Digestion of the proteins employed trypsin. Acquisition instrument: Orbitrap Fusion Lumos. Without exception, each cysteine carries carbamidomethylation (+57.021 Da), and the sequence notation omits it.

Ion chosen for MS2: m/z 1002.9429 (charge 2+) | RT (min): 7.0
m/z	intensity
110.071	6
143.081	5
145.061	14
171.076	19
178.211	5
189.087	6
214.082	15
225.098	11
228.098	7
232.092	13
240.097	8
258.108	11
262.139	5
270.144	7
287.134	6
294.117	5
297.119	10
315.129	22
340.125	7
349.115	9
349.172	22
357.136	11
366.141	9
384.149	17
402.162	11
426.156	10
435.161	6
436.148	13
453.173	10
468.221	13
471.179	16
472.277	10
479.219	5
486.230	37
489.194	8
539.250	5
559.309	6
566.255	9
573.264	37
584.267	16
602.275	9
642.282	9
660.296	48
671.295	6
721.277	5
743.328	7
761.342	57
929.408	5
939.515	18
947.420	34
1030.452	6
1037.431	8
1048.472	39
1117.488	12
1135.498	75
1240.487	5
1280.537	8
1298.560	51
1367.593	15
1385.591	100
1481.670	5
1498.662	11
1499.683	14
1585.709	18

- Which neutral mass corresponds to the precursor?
  Taking the proton mass 1.00728 off the m/z and then multiplying by 2 gives 2003.871 Da.

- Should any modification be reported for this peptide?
  No modifications to list.

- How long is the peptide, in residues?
  A total of 19 residues.

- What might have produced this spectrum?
  SGSTSSLSYSTWTSSHSDK (prob. 99%)

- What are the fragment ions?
  110.071	imm(H)
145.061	b2+
171.076	int. ST-H2O
189.087	int. ST
214.082	b3-H2O+
225.098	int. SH
232.092	b3+
262.139	y2+
315.129	b4-H2O+
340.125	int. HSD
349.172	y3+
402.162	b5-H2O+
468.221	y4-H2O+
486.230	y4+
489.194	b6-H2O+
573.264	y5+
602.275	b7-H2O+
642.282	y6-H2O+
660.296	y6+
743.328	y7-H2O+
761.342	y7+
929.408	y8-H2O+
947.420	y8+
1030.452	y9-H2O+
1048.472	y9+
1117.488	y10-H2O+
1135.498	y10+
1298.560	y11+
1367.593	y12-H2O+
1385.591	y12+
1585.709	y14+

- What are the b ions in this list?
  b2 and b3.

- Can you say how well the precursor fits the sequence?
  From the calculated m/z, 1002.9427, an error of +0.2 ppm follows.

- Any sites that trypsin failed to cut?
  Missed cleavages: none.